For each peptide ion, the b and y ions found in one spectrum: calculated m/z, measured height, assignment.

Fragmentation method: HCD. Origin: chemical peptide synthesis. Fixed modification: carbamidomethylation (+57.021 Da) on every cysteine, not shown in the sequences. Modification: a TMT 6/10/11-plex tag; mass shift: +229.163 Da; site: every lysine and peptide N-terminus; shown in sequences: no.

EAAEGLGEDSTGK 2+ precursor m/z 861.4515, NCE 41
359.213: 1000 "b1"
376.276: 260 "y1"
430.250: 810 "b2"
433.297: 410 "y2"
501.287: 550 "b3"
534.345: 190 "y3"
621.377: 550 "y4"
630.330: 450 "b4"
687.351: 490 "b5"
736.404: 140 "y5"
800.435: 140 "b6"
857.457: 90 "b7"
865.446: 50 "y6"
922.468: 180 "y7"
986.499: 60 "b8"
1035.552: 40 "y8"
1092.573: 120 "y9"
1101.526: 140 "b9"
1188.558: 30 "b10"
1221.616: 40 "y10"
1292.653: 30 "y11"
1346.627: 10 "b12"
1363.690: 40 "y12"

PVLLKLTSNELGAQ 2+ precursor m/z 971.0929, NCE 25
147.076: 40 "y1"
218.114: 20 "y2"
275.135: 30 "y3"
388.219: 60 "y4"
426.291: 60 "b2"
517.262: 10 "y5"
539.375: 60 "b3"
612.428: 50 "b7++"
631.305: 30 "y6"
652.460: 50 "b4"
655.944: 30 "b8++"
712.966: 60 "b9++"
718.337: 30 "y7"
777.487: 310 "b10++"
819.384: 30 "y8"
834.029: 670 "b11++"
862.540: 370 "b12++"
898.058: 1000 "b13++"
932.468: 30 "y9"
1009.717: 50 "b5"
1122.802: 50 "b6"
1223.849: 40 "b7"
1289.726: 30 "y10"
1310.881: 30 "b8"
1402.810: 20 "y11"
1515.894: 10 "y12"
1553.967: 30 "b10"

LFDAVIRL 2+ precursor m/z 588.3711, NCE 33
132.102: 20 "y1"
288.203: 60 "y2"
343.254: 260 "b1"
401.287: 30 "y3"
490.323: 60 "b2"
500.355: 20 "y4"
522.824: 490 "b7++"
571.393: 980 "y5"
605.350: 1000 "b3"
676.387: 200 "b4"
686.420: 70 "y6"
775.455: 360 "b5"
833.488: 180 "y7"
888.539: 110 "b6"

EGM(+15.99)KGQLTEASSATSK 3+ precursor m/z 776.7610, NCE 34
359.213: 333 "b1"
376.276: 500 "y1"
463.308: 667 "y2"
553.307: 500 "b6++"
564.355: 1000 "y3"
609.849: 500 "b7++"
635.393: 667 "y4"
660.373: 500 "b8++"
722.425: 667 "y5"
724.895: 1000 "b9++"
760.413: 833 "b10++"
803.929: 500 "b11++"
809.457: 1000 "y6"
847.445: 333 "b12++"
880.494: 667 "y7"
882.964: 167 "b13++"
1009.536: 333 "y8"
1110.584: 333 "y9"

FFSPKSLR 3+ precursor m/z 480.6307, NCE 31
175.119: 940 "y1"
288.203: 40 "y2"
375.235: 40 "y3"
377.239: 180 "b1"
415.276: 110 "y5++"
458.793: 100 "y6++"
524.307: 220 "b2"
532.327: 380 "y7++"
533.328: 770 "b5++"
576.845: 920 "b6++"
611.339: 220 "b3"
633.387: 1000 "b7++"
829.546: 40 "y5"
916.578: 30 "y6"
1063.646: 40 "y7"

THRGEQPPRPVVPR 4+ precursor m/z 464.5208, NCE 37
175.119: 670 "y1"
234.642: 70 "b2++"
272.172: 180 "y2"
284.184: 130 "y5++"
312.693: 100 "b3++"
313.505: 170 "b6+++"
331.218: 130 "b1"
371.240: 200 "y3"
405.725: 310 "b5++"
430.241: 420 "b9+++"
459.288: 240 "y8++"
468.277: 100 "b2"
469.754: 1000 "b6++"
470.309: 110 "y4"
495.614: 190 "b11+++"
508.955: 80 "y13+++"
523.317: 160 "y9++"
528.637: 220 "b12+++"
566.807: 110 "b8++"
567.361: 880 "y5"
616.349: 580 "y11++"

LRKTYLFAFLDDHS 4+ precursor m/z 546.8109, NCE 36
243.109: 194 "y2"
319.892: 28 "b4+++"
358.136: 139 "y3"
374.246: 56 "b5+++"
411.941: 83 "b6+++"
460.964: 222 "b7+++"
473.163: 83 "y4"
484.643: 389 "b8+++"
533.666: 278 "b9+++"
560.866: 56 "b5++"
571.360: 167 "b10+++"
586.247: 56 "y5"
609.703: 694 "b11+++"
617.408: 139 "b6++"
648.045: 1000 "b12+++"
690.942: 278 "b7++"
726.461: 556 "b8++"
733.315: 83 "y6"
799.995: 250 "b9++"
804.352: 56 "y7"
951.421: 56 "y8"

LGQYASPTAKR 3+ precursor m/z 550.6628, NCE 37
175.119: 1000 "y1"
266.692: 20 "y2++"
302.211: 50 "y3++"
343.254: 290 "b1"
400.276: 140 "b2"
401.261: 270 "y5++"
444.777: 110 "y6++"
480.295: 100 "y7++"
528.334: 800 "b3"
532.377: 40 "y2"
561.827: 160 "y8++"
625.856: 70 "y9++"
654.367: 800 "y10++"
691.398: 480 "b4"
704.462: 40 "y4"
738.435: 470 "b10++"
762.435: 370 "b5"
801.514: 230 "y5"
849.467: 250 "b6"
888.546: 150 "y6"
946.520: 80 "b7"
959.584: 90 "y7"
1122.647: 70 "y8"
1307.727: 40 "y10"

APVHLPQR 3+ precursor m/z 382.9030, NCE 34
175.119: 260 "y1"
200.619: 70 "y3++"
257.161: 10 "y4++"
301.207: 340 "b1"
303.178: 40 "y2"
317.697: 530 "b4++"
325.690: 90 "y5++"
374.239: 30 "b5++"
398.260: 100 "b2"
400.230: 1000 "y3"
423.751: 20 "y7++"
497.328: 940 "b3"
513.314: 250 "y4"
634.387: 70 "b4"
650.373: 50 "y5"

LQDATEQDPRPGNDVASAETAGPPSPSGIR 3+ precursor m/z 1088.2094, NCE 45
175.119: 370 "y1"
288.203: 30 "y2"
343.254: 490 "b1"
345.224: 60 "y3"
432.257: 20 "y4"
471.313: 280 "b2"
529.309: 200 "y5"
586.340: 1000 "b3"
616.341: 30 "y6"
657.377: 260 "b4"
713.394: 100 "y7"
758.425: 180 "b5"
810.447: 200 "y8"
867.468: 200 "y9"
883.929: 40 "b14++"
887.467: 160 "b6"
938.505: 170 "y10"
1015.526: 110 "b7"
1018.511: 20 "y21++"
1039.553: 200 "y11"
1067.038: 330 "y22++"
1112.538: 50 "b19++"
1130.553: 450 "b8"
1168.596: 110 "y12"
1239.633: 130 "y13"
1326.665: 120 "y14"
1397.702: 140 "y15"
1496.770: 160 "y16"
1611.797: 30 "y17"
1879.914: 40 "y20"

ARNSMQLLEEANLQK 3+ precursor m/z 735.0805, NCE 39
286.179: 30 "b3++"
301.207: 30 "b1"
309.213: 20 "y3++"
329.695: 50 "b4++"
376.276: 690 "y1"
395.216: 80 "b5++"
457.308: 20 "b2"
459.245: 1000 "b6++"
504.334: 580 "y2"
515.787: 680 "b7++"
572.329: 510 "b8++"
617.418: 280 "y3"
636.850: 680 "b9++"
658.383: 20 "b4"
701.372: 550 "b10++"
731.461: 240 "y4"
736.890: 140 "b11++"
789.424: 60 "b5"
793.912: 170 "b12++"
802.498: 220 "y5"
850.454: 30 "b13++"
917.482: 200 "b6"
931.541: 90 "y6"
1030.567: 100 "b7"
1060.584: 100 "y7"
1143.651: 40 "b8"
1272.693: 40 "b9"

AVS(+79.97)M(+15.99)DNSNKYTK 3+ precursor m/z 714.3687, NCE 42
301.207: 1000 "b1"
376.276: 540 "y1"
400.276: 470 "b2"
477.323: 420 "y2"
499.326: 180 "y4++"
556.347: 180 "y5++"
599.863: 130 "y6++"
640.387: 420 "y3"
656.885: 660 "y7++"
714.398: 230 "y8++"
997.645: 30 "y4"